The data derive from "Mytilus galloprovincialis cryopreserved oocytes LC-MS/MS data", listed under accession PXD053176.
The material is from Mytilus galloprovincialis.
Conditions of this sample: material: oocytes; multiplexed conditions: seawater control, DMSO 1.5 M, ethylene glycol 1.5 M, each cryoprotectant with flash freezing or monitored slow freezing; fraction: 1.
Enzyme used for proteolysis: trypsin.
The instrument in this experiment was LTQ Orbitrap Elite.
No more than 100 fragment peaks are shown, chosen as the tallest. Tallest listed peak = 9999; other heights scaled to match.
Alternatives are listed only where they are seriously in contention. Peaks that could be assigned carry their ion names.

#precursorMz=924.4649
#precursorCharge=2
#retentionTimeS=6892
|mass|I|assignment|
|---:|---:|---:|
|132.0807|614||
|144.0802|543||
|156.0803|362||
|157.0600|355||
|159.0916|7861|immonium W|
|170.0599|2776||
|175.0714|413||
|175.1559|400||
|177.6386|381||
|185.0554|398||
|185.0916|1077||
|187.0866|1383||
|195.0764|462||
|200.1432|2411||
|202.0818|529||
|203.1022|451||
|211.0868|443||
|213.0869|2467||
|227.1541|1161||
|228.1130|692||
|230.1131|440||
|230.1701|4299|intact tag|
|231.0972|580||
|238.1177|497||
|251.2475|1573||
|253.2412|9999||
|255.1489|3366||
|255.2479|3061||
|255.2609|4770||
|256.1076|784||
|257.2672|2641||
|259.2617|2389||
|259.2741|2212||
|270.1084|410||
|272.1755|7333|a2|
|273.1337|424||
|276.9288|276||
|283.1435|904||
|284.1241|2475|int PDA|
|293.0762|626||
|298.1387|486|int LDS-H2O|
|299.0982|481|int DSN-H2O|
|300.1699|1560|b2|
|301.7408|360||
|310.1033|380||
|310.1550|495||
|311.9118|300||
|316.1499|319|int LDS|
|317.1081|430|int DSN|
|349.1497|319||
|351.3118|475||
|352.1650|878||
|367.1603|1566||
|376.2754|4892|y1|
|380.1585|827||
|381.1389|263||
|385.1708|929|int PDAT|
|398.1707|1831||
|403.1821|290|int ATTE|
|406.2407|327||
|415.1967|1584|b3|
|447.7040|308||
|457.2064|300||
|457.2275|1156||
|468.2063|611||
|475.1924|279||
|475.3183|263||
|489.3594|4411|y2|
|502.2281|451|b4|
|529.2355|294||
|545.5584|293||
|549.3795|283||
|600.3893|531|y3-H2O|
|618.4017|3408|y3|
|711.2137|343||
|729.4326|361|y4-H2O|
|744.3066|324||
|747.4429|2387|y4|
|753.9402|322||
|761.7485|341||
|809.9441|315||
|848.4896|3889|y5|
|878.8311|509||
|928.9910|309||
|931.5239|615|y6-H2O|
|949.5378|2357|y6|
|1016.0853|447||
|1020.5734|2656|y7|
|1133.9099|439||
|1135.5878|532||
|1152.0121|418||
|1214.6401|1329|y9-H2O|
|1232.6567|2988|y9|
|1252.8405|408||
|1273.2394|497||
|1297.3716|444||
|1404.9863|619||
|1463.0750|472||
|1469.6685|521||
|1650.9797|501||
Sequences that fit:
1. WLDSNPDATTEELK(+229.16) 99%
Monoisotopic mass: 1846.9152 Da
Precursor mass error: +0.0 ppm
Matched intensity: 45%
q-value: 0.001
Protein: Endoplasmic reticulum chaperone BIP (MGAL_10B043700, A0A8B6DZ82)
Observed mass: 1846.915 Da
Order taken from the database: W1-L2, P6-D7